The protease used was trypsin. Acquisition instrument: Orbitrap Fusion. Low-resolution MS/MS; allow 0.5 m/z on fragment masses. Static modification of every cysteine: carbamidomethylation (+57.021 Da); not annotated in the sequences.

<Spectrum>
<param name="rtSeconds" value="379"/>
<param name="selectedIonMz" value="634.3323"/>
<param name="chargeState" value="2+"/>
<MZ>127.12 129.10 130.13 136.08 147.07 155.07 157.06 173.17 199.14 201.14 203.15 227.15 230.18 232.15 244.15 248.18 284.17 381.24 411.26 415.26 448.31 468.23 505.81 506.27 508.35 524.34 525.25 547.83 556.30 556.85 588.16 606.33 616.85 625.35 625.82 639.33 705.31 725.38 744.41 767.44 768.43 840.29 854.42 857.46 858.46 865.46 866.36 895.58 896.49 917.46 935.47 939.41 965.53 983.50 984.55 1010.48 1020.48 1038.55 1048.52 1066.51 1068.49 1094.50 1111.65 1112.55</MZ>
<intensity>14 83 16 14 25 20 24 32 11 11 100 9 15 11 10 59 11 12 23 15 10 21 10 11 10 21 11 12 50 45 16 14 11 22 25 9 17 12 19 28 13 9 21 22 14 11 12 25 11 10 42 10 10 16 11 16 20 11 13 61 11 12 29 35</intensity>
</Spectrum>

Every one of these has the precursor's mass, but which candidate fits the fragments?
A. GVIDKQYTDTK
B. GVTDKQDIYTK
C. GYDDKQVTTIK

B

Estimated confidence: 99%
Fragment assignments: 129.10 = a2, 136.08 = immonium Y, 147.07 = y1, 157.06 = b2, 230.18 = a3 or y2-H2O, 248.18 = y2, 411.26 = y3, 448.31 = y7++, 505.81 = y8++, 524.34 = y4, 556.30 = y9++, 625.35 = precursor-H2O++, 639.33 = y5, 744.41 = b7, 767.44 = y6, 768.43 = y6 13C, 857.46 = b8, 858.46 = b8 13C, 895.58 = y7, 896.49 = y7 13C, 1010.48 = y8, 1020.48 = b9, 1111.65 = y9